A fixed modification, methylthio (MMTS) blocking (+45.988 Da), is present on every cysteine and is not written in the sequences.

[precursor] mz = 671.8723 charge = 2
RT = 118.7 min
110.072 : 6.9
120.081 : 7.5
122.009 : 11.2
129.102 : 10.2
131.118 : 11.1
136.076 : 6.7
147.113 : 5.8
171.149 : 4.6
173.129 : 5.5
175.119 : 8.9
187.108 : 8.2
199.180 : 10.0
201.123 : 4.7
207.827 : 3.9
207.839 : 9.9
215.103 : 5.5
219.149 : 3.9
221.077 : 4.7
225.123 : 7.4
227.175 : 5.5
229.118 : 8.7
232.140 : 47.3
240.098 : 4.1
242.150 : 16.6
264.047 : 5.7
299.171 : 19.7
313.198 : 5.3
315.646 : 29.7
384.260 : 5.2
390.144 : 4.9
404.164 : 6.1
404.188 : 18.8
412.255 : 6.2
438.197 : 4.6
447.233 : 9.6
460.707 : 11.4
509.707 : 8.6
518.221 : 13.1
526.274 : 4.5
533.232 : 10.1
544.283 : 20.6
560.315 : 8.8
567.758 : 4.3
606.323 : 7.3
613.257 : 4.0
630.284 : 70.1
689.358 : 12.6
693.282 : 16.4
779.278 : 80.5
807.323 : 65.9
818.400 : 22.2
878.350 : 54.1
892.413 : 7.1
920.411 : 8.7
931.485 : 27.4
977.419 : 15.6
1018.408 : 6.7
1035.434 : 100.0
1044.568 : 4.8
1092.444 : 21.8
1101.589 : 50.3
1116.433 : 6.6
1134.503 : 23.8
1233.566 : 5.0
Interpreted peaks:
175.12: y(1)
447.23: y(4)
560.32: y(5)
689.36: y(6)
818.40: y(7)
931.49: y(8)
1044.57: y(9)
1101.59: y(10)
242.15: b(2)
299.17: b(3)
412.26: b(4)
606.32: y(11)-H2O^2
225.12: b(2)-NH3
384.26: a(4)
Top hit: IQGLLEEIGNTR (almost certain, 99%)
Calculated mass: 1341.7252 Da
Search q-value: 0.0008
Protein: Centromere-associated protein E (Cenpe, Q6RT24)
Protein's organism: Mus musculus
Observed mass: 1341.730 Da
Residues the ladder does not order: I1-Q2, G9-T11

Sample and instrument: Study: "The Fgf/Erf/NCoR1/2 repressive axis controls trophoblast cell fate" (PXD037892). In terms of species, the sample is from Mus musculus. Sample details: strain: TSGFP trophoblast stem cell line; material: trophoblast stem cells; genotype: Tbl1x-3xFlag overexpression; treatment: PD0325901; dose: 3 µM; extract: anti-FLAG co-immunoprecipitation of nuclear extract, on-bead digest; method: Q Exactive HF. The proteins were cleaved with trypsin. Fragmentation type: HCD.